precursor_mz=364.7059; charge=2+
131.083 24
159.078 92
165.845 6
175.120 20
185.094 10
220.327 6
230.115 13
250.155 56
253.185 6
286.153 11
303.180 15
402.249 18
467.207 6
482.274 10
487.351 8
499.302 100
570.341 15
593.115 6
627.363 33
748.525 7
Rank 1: TGAPVQR [99%]
Modifications: none
Molecular formula: C30H53N11O10
Calculated mass: 727.3977 Da
Bonds covered: 6 of 6
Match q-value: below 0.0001
From protein: Protein PTCD3 homolog, mitochondrial-like (LOC113508484, A0A7E5X4M0)
Position in protein: 691-697
Observed mass: 727.397 Da
Order not shown by the fragments: none
Peak identities: 131.083 = a2; 159.078 = b2; 175.120 = y1; 230.115 = b3; 250.155 = y4 2+; 286.153 = y2-NH3; 303.180 = y2; 402.249 = y3; 482.274 = y4-NH3; 499.302 = y4; 570.341 = y5; 627.363 = y6

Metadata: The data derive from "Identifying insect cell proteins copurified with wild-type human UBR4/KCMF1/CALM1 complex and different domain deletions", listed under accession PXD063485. The sample was obtained from Trichoplusia ni. Sample conditions: strain: High Five cells; material: purified recombinant human UBR4/KCMF1/CALM1 complex with copurified insect proteins; extract: HisTrap affinity and size-exclusion purification. Protein digestion was performed with trypsin. Instrument = Orbitrap Exploris 480; fragmentation = HCD.